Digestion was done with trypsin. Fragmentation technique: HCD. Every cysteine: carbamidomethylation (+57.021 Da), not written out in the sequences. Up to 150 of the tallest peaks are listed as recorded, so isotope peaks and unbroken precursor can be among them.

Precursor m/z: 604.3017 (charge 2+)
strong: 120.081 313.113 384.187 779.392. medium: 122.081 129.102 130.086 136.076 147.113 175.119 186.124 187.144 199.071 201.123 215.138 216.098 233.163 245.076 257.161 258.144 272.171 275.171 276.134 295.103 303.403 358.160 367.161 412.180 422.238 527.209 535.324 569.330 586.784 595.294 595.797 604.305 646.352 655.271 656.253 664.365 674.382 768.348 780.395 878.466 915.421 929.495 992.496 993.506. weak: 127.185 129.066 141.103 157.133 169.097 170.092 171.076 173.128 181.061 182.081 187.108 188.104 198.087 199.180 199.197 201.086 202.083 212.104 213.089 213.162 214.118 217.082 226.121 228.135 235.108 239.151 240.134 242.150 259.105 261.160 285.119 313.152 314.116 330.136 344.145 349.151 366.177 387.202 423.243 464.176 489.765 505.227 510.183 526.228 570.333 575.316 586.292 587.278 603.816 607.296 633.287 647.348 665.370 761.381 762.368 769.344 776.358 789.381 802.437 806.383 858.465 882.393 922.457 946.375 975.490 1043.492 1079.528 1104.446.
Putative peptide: QSNVDELFQK - firm
Molecular formula: C52H82N14O19; Calculated mass: 1206.5881 Da; Intensity explained: 66%; Bonds covered: 9 of 9; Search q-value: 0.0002
Annotation:
120.08  imm(F)
129.10  y1-H2O
130.09  y1-NH3
147.11  y1
186.12  internal NV-CO
188.10  a2
198.09  b2-H2O
199.07  b2-NH3
202.08  internal SN
214.12  internal NV
216.10  b2
217.08  internal DE-CO
233.16  internal LF-CO
245.08  internal DE
257.16  y2-H2O
258.14  y2-NH3
261.16  internal LF
275.17  y2
276.13  internal FQ
313.11  b3-NH3
314.12  b3-NH3 M+1
344.15  internal VDE
358.16  internal DEL
412.18  b4-NH3
422.24  y3
423.24  y3 M+1
505.23  internal DELF
526.23  b5-H2O
527.21  b5-NH3
535.32  y4
595.29  precursor-H2O++
595.80  precursor-H2O++ M+1
604.31  precursor++
646.35  y5-H2O
655.27  b6-H2O
656.25  b6-NH3
664.37  y5
665.37  y5 M+1
761.38  y6-H2O
762.37  y6-NH3
768.35  b7-H2O
779.39  y6
780.40  y6 M+1
878.47  y7
915.42  b8-H2O
992.50  y8
993.51  y8 M+1
1079.53  y9